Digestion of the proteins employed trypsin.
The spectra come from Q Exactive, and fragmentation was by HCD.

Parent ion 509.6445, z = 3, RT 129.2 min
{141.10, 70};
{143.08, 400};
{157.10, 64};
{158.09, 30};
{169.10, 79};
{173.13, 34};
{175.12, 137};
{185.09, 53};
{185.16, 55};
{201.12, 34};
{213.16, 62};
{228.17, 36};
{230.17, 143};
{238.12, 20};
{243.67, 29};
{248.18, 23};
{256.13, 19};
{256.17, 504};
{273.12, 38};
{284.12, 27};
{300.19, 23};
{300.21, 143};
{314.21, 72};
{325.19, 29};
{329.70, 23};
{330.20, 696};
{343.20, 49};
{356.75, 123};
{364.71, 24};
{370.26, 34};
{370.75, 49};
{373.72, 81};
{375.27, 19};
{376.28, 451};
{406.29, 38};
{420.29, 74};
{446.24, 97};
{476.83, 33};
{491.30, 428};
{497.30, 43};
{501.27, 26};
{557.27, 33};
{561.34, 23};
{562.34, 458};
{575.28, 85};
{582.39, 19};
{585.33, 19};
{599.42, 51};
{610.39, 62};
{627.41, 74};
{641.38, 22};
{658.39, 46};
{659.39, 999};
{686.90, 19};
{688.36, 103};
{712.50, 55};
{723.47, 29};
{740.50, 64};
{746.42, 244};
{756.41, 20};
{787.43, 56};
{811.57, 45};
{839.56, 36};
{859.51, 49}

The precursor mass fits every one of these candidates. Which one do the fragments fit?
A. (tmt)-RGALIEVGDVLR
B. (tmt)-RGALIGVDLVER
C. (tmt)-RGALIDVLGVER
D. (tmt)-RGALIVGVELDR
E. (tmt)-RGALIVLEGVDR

Answer: E ((tmt)-RGALIVLEGVDR). For the b and y ions, the match counts are 8 for A, 6 for B, 6 for C, 9 for D and 12 for E.

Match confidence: firm, 99%
Fragment ions: y1 at 175.12; y4 at 446.24; y5 at 575.28; y6 at 688.36; y7 at 787.43; b4 at 627.41; b4 2+ at 314.21; b5 at 740.50; b5 2+ at 370.75; b6 at 839.56; b6 2+ at 420.29; b7 2+ at 476.83; y1-NH3 at 158.09; y2-NH3 at 273.12; y5-H2O at 557.27; b3-NH3 at 497.30; b4-NH3 at 610.39; b5-NH3 at 723.47; a4 at 599.42; a5 at 712.50; a6 at 811.57; intact tag at 230.17